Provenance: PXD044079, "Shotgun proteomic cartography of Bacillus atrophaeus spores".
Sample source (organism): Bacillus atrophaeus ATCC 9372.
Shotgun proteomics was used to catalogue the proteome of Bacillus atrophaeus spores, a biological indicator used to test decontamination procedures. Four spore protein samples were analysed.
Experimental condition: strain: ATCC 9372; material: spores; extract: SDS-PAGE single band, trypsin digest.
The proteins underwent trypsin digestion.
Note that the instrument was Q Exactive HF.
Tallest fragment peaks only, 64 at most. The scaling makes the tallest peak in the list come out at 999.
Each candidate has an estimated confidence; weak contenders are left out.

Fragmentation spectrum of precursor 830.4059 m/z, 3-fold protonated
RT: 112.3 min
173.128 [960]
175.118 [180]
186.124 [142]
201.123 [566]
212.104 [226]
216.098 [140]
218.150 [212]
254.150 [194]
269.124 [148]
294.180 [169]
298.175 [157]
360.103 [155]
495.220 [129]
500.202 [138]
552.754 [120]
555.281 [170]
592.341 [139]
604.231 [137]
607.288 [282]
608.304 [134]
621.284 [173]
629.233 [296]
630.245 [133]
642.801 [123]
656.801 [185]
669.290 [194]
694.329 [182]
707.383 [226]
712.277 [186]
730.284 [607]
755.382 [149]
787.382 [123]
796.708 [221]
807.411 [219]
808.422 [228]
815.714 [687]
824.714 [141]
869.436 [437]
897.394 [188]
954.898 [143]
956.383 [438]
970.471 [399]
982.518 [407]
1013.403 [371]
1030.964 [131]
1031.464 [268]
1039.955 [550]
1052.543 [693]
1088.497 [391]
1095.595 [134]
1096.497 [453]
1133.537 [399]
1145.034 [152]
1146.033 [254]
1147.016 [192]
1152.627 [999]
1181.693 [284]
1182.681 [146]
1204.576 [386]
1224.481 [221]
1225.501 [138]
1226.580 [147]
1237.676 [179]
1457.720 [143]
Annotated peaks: 173.128 is a2, 201.123 is b2, 294.180 is y2, 360.103 is int. DDE, 592.341 is y5, 707.383 is y6, 808.422 is y7, 824.714 is parent-NH3^3+, 1052.543 is y9, 1088.497 is y19^2+, 1145.034 is y20^2+, 1237.676 is y11, 1457.720 is y13
Best candidate: SLIDDEMIDGYGKPFTDGQIFK, very likely
Calculated mass: 2488.1832 Da; Error: +5.1 ppm; Backbone bonds with an ion: 9 of 21; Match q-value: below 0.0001; Protein: Hydrolase (BATR1942_13555, A0ABM5M0S5); Measured neutral mass: 2488.196 Da; Stretches of unproven order: S1-L2, D4-D9, G10-Y11, G12-K13, P14-F15, G18-I20, F21-K22